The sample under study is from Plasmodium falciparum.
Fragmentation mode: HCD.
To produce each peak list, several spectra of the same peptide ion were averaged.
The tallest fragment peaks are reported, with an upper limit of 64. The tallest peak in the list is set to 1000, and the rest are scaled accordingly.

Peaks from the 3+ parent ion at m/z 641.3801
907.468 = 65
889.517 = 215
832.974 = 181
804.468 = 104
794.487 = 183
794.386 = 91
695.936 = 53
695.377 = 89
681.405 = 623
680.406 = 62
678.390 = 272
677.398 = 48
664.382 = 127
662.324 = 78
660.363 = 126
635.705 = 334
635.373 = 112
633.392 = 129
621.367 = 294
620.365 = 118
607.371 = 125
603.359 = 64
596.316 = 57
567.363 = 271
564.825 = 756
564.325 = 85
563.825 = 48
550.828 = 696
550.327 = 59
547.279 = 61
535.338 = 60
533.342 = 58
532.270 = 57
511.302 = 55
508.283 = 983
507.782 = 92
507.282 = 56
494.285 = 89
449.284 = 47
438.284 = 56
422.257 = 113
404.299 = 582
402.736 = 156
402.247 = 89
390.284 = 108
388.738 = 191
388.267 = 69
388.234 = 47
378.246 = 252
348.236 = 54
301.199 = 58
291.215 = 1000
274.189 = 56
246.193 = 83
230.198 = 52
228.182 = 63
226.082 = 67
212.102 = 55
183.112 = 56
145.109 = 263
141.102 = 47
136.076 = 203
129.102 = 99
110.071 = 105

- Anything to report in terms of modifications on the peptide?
  Yes, record an iTRAQ 4-plex tag on the N-terminus, carbamidomethylation on C2, an iTRAQ 4-plex tag on K4 and an iTRAQ 4-plex tag on K12.

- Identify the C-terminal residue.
  Lysine, written K.

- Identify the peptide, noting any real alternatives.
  {"[iTRAQ4plex]-IC[Carbamidomethyl]NK[iTRAQ4plex]PNLINYLK[iTRAQ4plex]": 0.99}

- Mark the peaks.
  136.076 = imm Y, 145.109 = intact tag, 212.102 = internal-PN, 230.198 = a1+, 274.189 = y1-NH3+, 291.215 = y1+, 402.736 = b4++, 404.299 = y2+, 508.283 = b6++, 532.270 = b3+, 547.279 = internal-C[Carbamidomethyl]NK[iTRAQ4plex], 564.825 = b7++, 567.363 = y3+, 621.367 = b8++, 635.373 = precursor-H2O+++, 635.705 = precursor-NH3+++, 664.382 = y4-NH3+, 678.390 = b9++, 681.405 = y4+, 695.936 = y9++, 794.487 = y5+, 804.468 = b4+, 832.974 = y11++

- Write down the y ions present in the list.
  y1, y2, y3, y4, y5, y9 and y11.